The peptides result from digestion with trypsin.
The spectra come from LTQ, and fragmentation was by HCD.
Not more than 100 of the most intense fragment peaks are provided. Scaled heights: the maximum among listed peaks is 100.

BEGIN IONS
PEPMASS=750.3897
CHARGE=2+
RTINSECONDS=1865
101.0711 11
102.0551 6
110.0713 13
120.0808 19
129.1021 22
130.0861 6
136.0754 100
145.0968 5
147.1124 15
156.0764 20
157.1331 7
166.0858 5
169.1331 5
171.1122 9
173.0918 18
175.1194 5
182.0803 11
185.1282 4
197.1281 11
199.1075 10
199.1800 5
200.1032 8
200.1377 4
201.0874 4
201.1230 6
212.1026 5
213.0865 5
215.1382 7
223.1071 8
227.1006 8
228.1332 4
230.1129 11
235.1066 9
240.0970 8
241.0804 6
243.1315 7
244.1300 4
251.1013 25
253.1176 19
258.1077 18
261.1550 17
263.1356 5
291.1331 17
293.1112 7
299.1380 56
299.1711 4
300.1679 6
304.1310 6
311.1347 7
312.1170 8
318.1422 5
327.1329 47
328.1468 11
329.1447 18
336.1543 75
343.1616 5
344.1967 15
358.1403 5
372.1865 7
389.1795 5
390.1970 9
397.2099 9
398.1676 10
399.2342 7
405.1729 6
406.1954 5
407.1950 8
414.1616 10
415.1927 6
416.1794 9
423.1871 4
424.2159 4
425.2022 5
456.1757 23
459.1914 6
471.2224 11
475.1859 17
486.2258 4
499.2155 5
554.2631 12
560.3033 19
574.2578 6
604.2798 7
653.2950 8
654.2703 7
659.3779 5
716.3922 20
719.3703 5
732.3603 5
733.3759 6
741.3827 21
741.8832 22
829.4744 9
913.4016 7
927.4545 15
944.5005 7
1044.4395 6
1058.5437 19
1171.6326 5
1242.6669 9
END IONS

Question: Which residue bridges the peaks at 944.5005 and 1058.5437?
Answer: That is a gap of 114.0432, so it matches asparagine (N) (residue mass 114.0429).

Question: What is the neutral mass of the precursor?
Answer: The neutral mass is 1498.765 Da, from (m/z − 1.00728) × 2.

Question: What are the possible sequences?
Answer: QEAINDLGVGIENK (confident, 99%)

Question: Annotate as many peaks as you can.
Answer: 101.0711 -> a1; 102.0551 -> immonium E; 129.1021 -> y1-H2O; 130.0861 -> y1-NH3; 147.1124 -> y1; 230.1129 -> a2; 240.0970 -> b2-H2O; 241.0804 -> b2-NH3; 244.1300 -> y2-NH3; 258.1077 -> b2; 261.1550 -> y2; 299.1711 -> internal-AIN; 311.1347 -> b3-H2O; 312.1170 -> b3-NH3; 329.1447 -> b3; 343.1616 -> internal-IND; 372.1865 -> y3-H2O; 390.1970 -> y3; 424.2159 -> b4-H2O; 425.2022 -> b4-NH3; 560.3033 -> y5; 654.2703 -> b6-NH3; 716.3922 -> y7; 741.3827 -> parent-H2O++; 741.8832 -> parent-H2O++ isotope; 829.4744 -> y8; 944.5005 -> y9; 1058.5437 -> y10; 1171.6326 -> y11; 1242.6669 -> y12

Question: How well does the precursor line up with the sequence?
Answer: The mass error is +1.4 ppm, as the calculated m/z is 750.3886.

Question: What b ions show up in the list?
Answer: b2 and b3.

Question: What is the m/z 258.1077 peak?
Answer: The peak at m/z 258.1077 is b2: the first 2 residues (QE), charge 1+.

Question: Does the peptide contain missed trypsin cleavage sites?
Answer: Missed cleavages: none.